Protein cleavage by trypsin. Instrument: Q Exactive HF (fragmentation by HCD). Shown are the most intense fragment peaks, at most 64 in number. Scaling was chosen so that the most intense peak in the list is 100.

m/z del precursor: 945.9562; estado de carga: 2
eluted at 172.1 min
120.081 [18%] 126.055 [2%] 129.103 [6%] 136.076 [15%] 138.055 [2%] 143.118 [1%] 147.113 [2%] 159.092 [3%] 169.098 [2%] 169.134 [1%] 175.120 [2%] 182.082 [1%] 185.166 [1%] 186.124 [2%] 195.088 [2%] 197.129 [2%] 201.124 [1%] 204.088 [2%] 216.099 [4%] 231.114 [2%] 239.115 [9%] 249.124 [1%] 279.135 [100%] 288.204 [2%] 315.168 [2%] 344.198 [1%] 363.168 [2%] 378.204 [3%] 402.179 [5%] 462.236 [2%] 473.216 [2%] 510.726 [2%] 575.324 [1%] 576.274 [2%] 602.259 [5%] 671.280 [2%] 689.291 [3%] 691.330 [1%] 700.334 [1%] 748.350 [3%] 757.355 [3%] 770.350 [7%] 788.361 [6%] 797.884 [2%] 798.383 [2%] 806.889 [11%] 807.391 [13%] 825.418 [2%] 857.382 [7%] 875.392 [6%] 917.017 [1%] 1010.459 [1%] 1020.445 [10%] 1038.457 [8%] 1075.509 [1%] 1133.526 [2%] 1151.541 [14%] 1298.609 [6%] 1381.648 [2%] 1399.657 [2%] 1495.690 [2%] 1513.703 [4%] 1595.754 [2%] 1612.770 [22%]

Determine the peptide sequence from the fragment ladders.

The neutral mass calculated from the precursor m/z 945.9562 and charge 2+ is 1889.898 Da.

Reading the y ions from the C-terminus, with water plus a proton (19.018) as the start:
y1 182.082: +163.064 = Y
y2 279.135: +97.053 = P
y3 378.204: +99.069 = V
Last y -> MH+ (whole peptide): 1512.70 = a gap (residues unknown)

b ions in order from the N-terminus, measured from a proton (1.007):
b2 239.115: +238.108 = maybe H + T; order not shown
b3 402.179: +163.064 = Y
b4 473.216: +71.037 = A
b5 602.259: +129.043 = E
b6 689.291: +87.032 = S
b7 788.361: +99.070 = V
b8 875.392: +87.031 = S
b9 1038.457: +163.065 = Y
b10 1151.541: +113.084 = L/I
b11 1298.609: +147.068 = F
b12 1399.657: +101.048 = T
b13 1513.703: +114.046 = N
b14 1612.770: +99.067 = V
Remainder from the last b ion to MH+ minus water: 260.12 = maybe L/I + M(+15.99), or P + Y; order not shown

These steps get as far as <238.108>YAESVSYLFTNVPY, leaving the gaps open. Any L could be I.

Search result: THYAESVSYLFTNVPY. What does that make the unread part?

TH accounts for the 238.108 gap (calc. 238.107).
The peptide's calculated mass is 1889.884 Da.

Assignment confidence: very high, 99%
Labelled peaks: 182.082 = y1; 279.135 = y2; 378.204 = y3; 239.115 = b2; 402.179 = b3; 473.216 = b4; 602.259 = b5; 689.291 = b6; 788.361 = b7; 875.392 = b8; 1038.457 = b9; 1151.541 = b10; 576.274 = b10²⁺; 1298.609 = b11; 1399.657 = b12; 700.334 = b12²⁺; 1513.703 = b13; 757.355 = b13²⁺; 1612.770 = b14; 806.889 = b14²⁺; 671.280 = b6-H2O; 770.350 = b7-H2O; 857.382 = b8-H2O; 1020.445 = b9-H2O; 510.726 = b9-H2O²⁺; 1133.526 = b10-H2O; 1381.648 = b12-H2O; 691.330 = b12-H2O²⁺; 1495.690 = b13-H2O; 748.350 = b13-H2O²⁺; 1595.754 = b14-NH3; 797.884 = b14-H2O²⁺; 798.383 = b14-NH3²⁺; 1010.459 = a9; 169.134 = int(VP-CO); 197.129 = int(VP); 216.099 = int(TN); 231.114 = int(FT-H2O); 249.124 = int(FT); 315.168 = int(TNV); 363.168 = int(FTN); 462.236 = int(FTNV); 120.081 = F immonium; 136.076 = Y immonium; 807.391 = b14²⁺ isotope